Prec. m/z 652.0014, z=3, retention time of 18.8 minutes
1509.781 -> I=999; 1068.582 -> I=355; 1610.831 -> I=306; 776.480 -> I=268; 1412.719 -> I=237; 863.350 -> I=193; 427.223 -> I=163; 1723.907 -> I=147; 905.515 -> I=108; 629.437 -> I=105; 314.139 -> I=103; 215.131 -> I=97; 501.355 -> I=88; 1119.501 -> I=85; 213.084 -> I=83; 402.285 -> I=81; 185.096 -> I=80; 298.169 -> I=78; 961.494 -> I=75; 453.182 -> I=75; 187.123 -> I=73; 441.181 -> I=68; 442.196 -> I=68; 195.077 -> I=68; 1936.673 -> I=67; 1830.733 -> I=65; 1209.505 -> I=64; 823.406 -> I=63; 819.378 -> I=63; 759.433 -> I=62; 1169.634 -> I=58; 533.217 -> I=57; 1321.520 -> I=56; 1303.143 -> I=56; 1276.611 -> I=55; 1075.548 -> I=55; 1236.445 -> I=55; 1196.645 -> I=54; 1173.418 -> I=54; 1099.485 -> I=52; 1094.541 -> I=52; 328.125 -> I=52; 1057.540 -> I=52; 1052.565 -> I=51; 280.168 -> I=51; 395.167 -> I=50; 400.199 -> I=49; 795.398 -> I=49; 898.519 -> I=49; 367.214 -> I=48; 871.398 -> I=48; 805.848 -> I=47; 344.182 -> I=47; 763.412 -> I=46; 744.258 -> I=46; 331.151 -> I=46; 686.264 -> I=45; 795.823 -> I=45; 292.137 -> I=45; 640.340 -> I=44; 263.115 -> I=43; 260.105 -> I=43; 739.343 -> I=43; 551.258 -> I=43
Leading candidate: ETLTPDTQYEFQVRVK
Reliability: confident
Also possible: none
Mods: none; Matched intensity: 52%; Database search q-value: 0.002; Source protein: Interleukin-2 receptor subunit beta (IL2RB, P14784); Taxon: Homo sapiens; Precursor neutral mass: 1952.982 Da; Order not shown by the fragments: E1-T2, D6-T7, F11-Q12, R14-K16
Peak identities:
- 402.29: y3
- 501.36: y4
- 776.48: y6
- 905.52: y7
- 1068.58: y8
- 1196.65: y9
- 1412.72: y11
- 1509.78: y12
- 1610.83: y13
- 1723.91: y14
- 344.18: b3
- 640.34: y10-18(2+)
- 213.08: b2-18
- 427.22: b4-18
- 314.14: internal-TPD
- 442.20: internal-PDTQ

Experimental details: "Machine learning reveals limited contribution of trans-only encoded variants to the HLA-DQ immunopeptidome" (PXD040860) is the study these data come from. The sample is from Homo sapiens. The peptides were analyzed without enzymatic digestion. Measurements were performed with TripleTOF 5600 as the instrument.